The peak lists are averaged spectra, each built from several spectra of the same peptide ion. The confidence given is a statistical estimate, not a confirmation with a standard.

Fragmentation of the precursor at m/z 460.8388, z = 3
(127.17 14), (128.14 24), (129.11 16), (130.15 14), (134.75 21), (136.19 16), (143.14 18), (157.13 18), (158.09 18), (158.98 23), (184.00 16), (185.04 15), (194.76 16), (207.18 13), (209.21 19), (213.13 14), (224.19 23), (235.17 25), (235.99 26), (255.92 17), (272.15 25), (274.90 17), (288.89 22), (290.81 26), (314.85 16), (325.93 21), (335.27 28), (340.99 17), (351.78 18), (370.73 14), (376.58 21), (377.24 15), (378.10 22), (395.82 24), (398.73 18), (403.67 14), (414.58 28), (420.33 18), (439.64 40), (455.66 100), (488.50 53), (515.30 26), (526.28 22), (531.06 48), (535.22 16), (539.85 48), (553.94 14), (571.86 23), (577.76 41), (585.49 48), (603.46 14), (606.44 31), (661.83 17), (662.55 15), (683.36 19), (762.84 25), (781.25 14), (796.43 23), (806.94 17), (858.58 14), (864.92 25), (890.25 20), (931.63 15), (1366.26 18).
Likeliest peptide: C(cam)M(ox)YC(cam)FEN(deam)PSR
Estimated confidence: 60%
Competing matches: another sequence or form, probability 40%
Annotation: 455.66 (y7^2); 158.09 (y1-17); 157.13 (y1-18); 136.19 (Imm-Y); 603.46 (y5 or b9^2)

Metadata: Material from Zea mays was analysed. Tandem mass spectra were obtained by HCD. Fragment tolerance: 0.5 m/z.